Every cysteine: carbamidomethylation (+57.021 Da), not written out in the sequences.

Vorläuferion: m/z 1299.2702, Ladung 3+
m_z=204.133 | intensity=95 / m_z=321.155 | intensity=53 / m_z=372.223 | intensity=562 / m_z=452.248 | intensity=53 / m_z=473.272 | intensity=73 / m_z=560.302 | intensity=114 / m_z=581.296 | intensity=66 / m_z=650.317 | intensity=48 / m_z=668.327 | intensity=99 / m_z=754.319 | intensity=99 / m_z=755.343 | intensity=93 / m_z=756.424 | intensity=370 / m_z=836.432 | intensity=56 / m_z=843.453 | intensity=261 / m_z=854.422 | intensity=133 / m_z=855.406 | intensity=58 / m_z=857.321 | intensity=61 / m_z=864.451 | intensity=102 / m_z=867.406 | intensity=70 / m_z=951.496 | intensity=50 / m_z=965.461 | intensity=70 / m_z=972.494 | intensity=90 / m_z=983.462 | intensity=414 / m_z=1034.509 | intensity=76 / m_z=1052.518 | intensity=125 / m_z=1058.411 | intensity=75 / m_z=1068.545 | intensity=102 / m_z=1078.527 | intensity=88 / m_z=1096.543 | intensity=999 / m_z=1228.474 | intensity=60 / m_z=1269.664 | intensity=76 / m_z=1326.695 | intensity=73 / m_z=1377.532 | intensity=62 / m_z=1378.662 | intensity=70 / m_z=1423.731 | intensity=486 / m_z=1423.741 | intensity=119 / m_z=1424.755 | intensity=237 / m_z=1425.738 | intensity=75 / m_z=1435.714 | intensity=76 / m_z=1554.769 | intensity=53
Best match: KTHLCDVEIPGQGPMCESNSTMPGPSLESPVSTPAGK
ID confidence: 0.90
Mods: only the fixed ones | Chemical formula: C162H263N45O58S4 | Calculated mass: 3894.7896 Da | Precursor mass error: -0.2 ppm | Explained intensity: 68% | Precursor neutral mass: 3894.789 Da
Peaks accounted for: b9 = 1096.543, y4 = 372.223, b8 = 983.462, y8 = 756.424, y9 = 843.453, b7 = 854.422, y15 = 1423.741, y6 = 560.302, y11-17 = 1068.545, y2 = 204.133, b6 = 755.343, y10 = 972.494, b9-18 = 1078.527, b13 = 1435.714, y13 = 1269.664, y5 = 473.272, y14 = 1326.695, b8-18 = 965.461, b12 = 1378.662, PGPSLE internal = 581.296, PGPSL internal = 452.248, y16 = 1554.769

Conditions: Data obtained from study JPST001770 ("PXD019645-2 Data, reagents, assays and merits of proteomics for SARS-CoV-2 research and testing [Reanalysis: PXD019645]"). Proteins were digested with trypsin. Spectrometer: Orbitrap Fusion Lumos.